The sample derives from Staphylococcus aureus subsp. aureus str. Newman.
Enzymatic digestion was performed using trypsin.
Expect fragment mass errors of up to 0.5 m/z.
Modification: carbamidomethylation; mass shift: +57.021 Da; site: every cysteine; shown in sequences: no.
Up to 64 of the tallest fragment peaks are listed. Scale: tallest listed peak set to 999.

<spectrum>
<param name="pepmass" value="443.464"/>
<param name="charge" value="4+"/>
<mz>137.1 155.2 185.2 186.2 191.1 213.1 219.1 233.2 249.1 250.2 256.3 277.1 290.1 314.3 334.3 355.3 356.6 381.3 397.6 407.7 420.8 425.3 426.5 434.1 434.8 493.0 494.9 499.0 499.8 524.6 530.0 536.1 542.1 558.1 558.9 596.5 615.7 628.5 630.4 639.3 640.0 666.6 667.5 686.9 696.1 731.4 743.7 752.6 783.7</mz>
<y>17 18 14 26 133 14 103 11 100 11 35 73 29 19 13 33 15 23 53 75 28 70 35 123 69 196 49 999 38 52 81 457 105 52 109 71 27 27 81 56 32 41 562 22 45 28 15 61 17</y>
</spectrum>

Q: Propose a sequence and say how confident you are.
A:
#1 FEGCYHGHSDSLLIK(+8.01) - 99%

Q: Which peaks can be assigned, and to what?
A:
y3++: 191.1
a2: 249.1
b2: 277.1
y3: 381.3
y13-H2O+++: 493.0
b8++: 494.9
y13+++: 499.0
y14-H2O+++: 536.1
y14+++: 542.1
b11-H2O++ or y11-H2O++: 630.4
b12++: 696.1
b13++: 752.6

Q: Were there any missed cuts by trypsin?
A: The peptide contains none.

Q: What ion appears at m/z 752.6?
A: m/z 752.6 represents b13++, namely the first 13 residues (FEGCYHGHSDSLL), charge 2+.

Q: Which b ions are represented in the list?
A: b2, b8, b12 and b13.